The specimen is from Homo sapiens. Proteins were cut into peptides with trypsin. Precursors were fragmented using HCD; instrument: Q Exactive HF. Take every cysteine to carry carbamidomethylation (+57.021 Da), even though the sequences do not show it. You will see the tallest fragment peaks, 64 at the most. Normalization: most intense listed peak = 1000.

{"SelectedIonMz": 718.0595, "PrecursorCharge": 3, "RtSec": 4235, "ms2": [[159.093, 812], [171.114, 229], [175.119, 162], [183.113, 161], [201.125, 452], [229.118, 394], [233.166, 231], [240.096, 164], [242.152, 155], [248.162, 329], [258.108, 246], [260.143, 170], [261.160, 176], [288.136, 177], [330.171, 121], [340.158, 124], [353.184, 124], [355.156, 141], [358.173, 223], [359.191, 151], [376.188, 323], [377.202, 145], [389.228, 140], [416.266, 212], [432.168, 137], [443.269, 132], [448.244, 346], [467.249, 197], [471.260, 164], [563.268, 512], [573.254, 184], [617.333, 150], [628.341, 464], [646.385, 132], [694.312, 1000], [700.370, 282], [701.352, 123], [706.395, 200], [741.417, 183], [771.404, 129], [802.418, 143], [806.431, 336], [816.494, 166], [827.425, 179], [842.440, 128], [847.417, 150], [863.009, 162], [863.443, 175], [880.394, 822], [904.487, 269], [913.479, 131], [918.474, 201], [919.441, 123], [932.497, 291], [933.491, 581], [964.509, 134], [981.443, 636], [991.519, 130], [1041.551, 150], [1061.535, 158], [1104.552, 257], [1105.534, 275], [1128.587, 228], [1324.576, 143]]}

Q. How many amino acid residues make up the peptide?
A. It contains 19 residues.

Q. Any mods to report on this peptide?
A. No modification to report.

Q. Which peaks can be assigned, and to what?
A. 171.114 is b2, 175.119 is y1, 416.266 is y3, 628.341 is y5, 706.395 is y12²⁺, 741.417 is y6, 802.418 is b15-H2O²⁺, 806.431 is y14²⁺, 904.487 is y7, 918.474 is y16-NH3²⁺, 991.519 is y17²⁺, 1041.551 is y8, 1128.587 is y9

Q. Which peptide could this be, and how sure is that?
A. AVEQLAEGLLSHYLPDLQR
Estimated probability: 99%
Also possible: none in contention
Probable co-eluting peptide: EVFIQTLDDLTWMDAETK/3 at m/z 719.02, with 229.118 is b2, 248.162 is y2, 376.188 is b3, 377.202 is y3, 448.244 is y4, 563.268 is y5, 617.333 is b5, 694.312 is y6, 880.394 is y7, 981.443 is y8, 1324.576 is y11